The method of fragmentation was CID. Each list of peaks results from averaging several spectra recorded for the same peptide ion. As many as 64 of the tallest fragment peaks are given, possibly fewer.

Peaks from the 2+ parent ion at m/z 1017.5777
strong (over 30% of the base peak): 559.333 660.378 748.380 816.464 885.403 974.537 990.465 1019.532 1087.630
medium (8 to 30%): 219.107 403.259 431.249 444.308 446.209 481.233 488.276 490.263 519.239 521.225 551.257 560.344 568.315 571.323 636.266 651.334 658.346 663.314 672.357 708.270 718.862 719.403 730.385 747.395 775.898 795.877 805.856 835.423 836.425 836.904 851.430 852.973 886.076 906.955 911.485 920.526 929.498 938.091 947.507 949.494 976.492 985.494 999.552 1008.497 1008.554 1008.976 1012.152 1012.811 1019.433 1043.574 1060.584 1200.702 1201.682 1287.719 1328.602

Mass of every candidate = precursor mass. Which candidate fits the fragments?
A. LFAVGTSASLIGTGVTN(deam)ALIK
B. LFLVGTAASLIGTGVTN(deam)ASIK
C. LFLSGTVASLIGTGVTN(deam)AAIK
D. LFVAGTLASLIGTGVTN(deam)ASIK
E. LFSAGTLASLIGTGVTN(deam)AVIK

LFAVGTSASLIGTGVTN(deam)ALIK, choice A. How many b and y ions match? 13 for A, 0 for B, 0 for C, 2 for D and 0 for E.

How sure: 99%
Annotated peaks:
y10: 974.537
y11: 1087.630
y8: 816.464
y6: 660.378
y5: 559.333
b8: 747.395
y13: 1287.719
y12: 1200.702
y4: 444.308
prec-H2O++: 1008.554
b10: 947.507
b6-H2O: 571.323
b5: 488.276
y5 isotope: 560.344
a4: 403.259
b11: 1060.584
a8: 719.403
b7-H2O: 658.346
b10-H2O: 929.498
b4: 431.249